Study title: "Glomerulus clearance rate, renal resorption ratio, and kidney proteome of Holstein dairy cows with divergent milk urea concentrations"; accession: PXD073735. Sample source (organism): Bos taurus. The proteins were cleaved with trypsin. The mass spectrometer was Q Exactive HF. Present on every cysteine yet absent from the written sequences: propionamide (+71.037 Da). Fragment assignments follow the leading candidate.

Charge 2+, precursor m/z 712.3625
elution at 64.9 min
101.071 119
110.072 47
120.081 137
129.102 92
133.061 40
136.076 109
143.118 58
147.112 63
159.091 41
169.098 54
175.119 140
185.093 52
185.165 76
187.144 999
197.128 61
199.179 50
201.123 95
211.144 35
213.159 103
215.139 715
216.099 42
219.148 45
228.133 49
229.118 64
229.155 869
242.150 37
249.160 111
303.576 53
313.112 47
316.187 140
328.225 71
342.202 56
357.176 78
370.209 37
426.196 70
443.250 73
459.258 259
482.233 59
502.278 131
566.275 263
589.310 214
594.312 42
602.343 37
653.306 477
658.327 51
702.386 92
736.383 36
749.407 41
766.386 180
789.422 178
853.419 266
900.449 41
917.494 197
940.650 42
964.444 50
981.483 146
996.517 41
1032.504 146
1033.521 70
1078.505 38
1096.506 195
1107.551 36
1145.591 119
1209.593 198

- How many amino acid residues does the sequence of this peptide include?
  It contains 12 residues.

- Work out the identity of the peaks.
    187.14 a2
  215.14 b2
  653.31 y5
  853.42 y7
  566.28 y4
  589.31 y5-CH4SO
  1209.59 y10
  1096.51 y9
  766.39 y6
  789.42 y7-CH4SO
  981.48 y8
  1032.50 y9-CH4SO
  175.12 y1
  120.08 immonium F
  502.28 y4-CH4SO
  101.07 immonium Q
  1145.59 y10-CH4SO
  201.12 internal SI
  357.18 internal LDQ
  443.25 b4
  328.23 b3
  229.12 internal LD
  197.13 b2-H2O
  342.20 internal ILD
  185.09 internal SP
  216.10 internal QS
  1078.51 y9-H2O

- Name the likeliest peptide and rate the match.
  TILDQSISPFM(ox)R
Est. probability: 0.90